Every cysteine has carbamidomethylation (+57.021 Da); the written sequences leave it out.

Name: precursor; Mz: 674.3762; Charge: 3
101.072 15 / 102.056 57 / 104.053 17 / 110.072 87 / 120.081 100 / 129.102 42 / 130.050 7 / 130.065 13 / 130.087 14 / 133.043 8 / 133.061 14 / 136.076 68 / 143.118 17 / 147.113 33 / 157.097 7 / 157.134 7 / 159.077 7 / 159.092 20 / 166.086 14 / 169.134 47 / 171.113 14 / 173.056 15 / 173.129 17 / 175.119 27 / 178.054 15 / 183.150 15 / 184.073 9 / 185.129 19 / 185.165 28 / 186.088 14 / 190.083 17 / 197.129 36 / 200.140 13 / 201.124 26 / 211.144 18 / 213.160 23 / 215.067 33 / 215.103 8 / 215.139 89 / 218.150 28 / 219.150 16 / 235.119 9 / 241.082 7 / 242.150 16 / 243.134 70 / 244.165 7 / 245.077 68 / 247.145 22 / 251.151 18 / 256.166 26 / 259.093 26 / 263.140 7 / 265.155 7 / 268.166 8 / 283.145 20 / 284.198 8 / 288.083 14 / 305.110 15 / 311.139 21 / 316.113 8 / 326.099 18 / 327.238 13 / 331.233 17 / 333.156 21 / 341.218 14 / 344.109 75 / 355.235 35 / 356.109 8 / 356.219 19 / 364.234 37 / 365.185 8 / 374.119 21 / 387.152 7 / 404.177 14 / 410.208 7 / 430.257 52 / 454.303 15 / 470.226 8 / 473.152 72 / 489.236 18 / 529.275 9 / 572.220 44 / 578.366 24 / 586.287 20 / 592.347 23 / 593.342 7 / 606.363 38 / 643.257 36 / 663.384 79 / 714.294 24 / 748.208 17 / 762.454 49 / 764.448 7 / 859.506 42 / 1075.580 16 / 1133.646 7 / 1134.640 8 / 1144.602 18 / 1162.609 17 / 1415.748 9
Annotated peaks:
| m/z | ion |
|---|---|
| 120.081 | imm. F |
| 215.139 | a2 |
| 110.072 | imm. H |
| 663.384 | y6 |
| 243.134 | b2 |
| 102.056 | imm. E |
| 430.257 | y8^2+ |
| 762.454 | y7 |
| 129.102 | y1-18 |
| 859.506 | y8 |
| 606.363 | b5 |
| 364.234 | int. LLH |
| 147.113 | y1 |
| 218.150 | y2 |
| 201.124 | y2-17 |
| 578.366 | a5 |
| 592.347 | y5 |
| 333.156 | int. ANF |
| 356.219 | b3 |
| 1144.602 | b11-18 |
| 1162.609 | b11 |
| 331.233 | y3 |
| 1075.580 | b10 |
| 130.087 | y1-17 |
| 200.140 | y2-18 |
| 1415.748 | y14 |
| 529.275 | int. PVANF |
| 470.226 | int. PLGSD |
| 268.166 | int. PLG |
| 387.152 | int. SDSP |
Peptide matches:
- LELLHPLGSDSPVANFLAK	almost certain, 99%
Modified residues: none | Elemental formula: C93H149N23O27 | Calculated monoisotopic mass: 2020.0993 Da | Cleavages seen: 11 of 18 | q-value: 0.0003 | Species: Macrostomum lignano | Precursor neutral mass: 2020.107 Da | Stretches of unproven order: L1-E2, L4-H5, P6-D10, N15-F16

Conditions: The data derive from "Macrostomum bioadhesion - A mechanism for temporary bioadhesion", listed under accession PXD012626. Sample organism: Macrostomum lignano. The sample: strain: DV1; material: tail tissue; extract: deglycosylated. The sample was digested using trypsin. MS instrument: Q Exactive | fragmentation: HCD.